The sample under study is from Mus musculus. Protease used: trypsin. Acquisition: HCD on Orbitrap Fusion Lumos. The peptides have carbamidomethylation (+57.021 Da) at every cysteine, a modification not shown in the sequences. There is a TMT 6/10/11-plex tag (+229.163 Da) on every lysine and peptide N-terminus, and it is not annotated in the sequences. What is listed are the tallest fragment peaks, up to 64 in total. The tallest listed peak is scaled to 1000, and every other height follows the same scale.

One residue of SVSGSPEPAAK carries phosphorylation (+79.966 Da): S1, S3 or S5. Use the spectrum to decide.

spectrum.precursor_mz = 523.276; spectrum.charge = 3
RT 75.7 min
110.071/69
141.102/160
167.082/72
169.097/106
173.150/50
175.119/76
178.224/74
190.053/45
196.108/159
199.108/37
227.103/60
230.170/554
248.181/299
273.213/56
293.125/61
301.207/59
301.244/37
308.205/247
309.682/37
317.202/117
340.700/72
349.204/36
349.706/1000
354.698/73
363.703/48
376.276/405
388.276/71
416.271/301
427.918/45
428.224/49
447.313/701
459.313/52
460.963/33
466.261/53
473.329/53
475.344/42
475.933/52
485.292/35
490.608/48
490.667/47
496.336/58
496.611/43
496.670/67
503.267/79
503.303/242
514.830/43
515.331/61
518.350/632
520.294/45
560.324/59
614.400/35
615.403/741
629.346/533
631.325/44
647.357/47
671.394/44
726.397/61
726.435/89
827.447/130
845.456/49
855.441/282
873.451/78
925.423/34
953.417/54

S5 fits b(3) at 503.303 and b(4) at 560.324; the alternative, S3, fails to. Compatible with b(1) at 317.202, b(2) at 416.271 and b(3) at 503.303: S5. Not compatible: S1. SVSGS[+79.9663]PEPAAK, with S5 as the site.

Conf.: 99%
Peak labels:
141.102,internal PA-CO
169.097,internal PA
199.108,internal PE-CO
227.103,internal PE
230.170,intact tag
308.205,y(4)++
317.202,b(1)
376.276,y(1)
388.276,a(2)
416.271,b(2)
447.313,y(2)
485.292,b(3)-H2O
503.303,b(3)
518.350,y(3)
560.324,b(4)
615.403,y(4)
629.346,b(5)-H3PO4
726.397,b(6)-H3PO4
726.435,y(5)-H2O
855.441,b(7)-H3PO4
925.423,a(7)
953.417,b(7)